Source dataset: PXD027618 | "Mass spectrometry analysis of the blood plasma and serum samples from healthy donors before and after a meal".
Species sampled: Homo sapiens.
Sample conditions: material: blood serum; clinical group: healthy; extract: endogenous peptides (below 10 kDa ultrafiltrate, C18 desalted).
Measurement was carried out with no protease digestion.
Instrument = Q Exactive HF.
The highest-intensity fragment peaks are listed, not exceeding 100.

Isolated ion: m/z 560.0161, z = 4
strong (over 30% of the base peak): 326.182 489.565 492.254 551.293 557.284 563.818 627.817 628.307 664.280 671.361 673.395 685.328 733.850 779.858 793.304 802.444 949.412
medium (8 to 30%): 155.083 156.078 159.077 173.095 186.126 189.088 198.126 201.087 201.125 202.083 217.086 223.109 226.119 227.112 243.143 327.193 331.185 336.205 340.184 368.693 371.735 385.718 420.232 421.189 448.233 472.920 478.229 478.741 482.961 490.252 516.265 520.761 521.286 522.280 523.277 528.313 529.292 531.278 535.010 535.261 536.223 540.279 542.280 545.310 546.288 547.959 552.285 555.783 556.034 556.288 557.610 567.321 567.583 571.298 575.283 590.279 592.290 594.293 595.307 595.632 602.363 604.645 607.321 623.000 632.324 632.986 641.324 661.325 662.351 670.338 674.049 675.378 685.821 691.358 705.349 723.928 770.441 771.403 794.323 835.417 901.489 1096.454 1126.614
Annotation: y3 (421.189) | y4 (536.223) | y5 (664.280) | y6 (793.304) | y8 (949.412) | y9 (1096.454) | y11²⁺ (641.324) | y14²⁺ (779.858) | y18³⁺ (661.325) | b2 (159.077) | b6 (542.280) | b7²⁺ (340.184) | b8²⁺ (368.693) | b10²⁺ (478.741) | b12²⁺ (571.298) | b7-NH3 (662.351) | b7-H2O²⁺ (331.185) | parent-NH3⁴⁺ (555.783) | parent-NH3⁴⁺+i (556.034) | parent-NH3⁴⁺+2i (556.288)
Rank 1: TGPKASHGYGGKFGVEQDRMD (confidence 0.99)
Chemical formula: C95H145N29O32S
Calculated monoisotopic mass: 2236.0331 Da
Intensity explained: 20%
Cleavages seen: 12 of 20
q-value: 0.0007
Protein: Src substrate cortactin (CTTN, Q14247)
Protein's organism: Homo sapiens
Measured neutral mass: 2236.035 Da
Stretches of unproven order: T1-G2, K4-S6, Y9-G10, G11-K12, G14-V15, R19-D21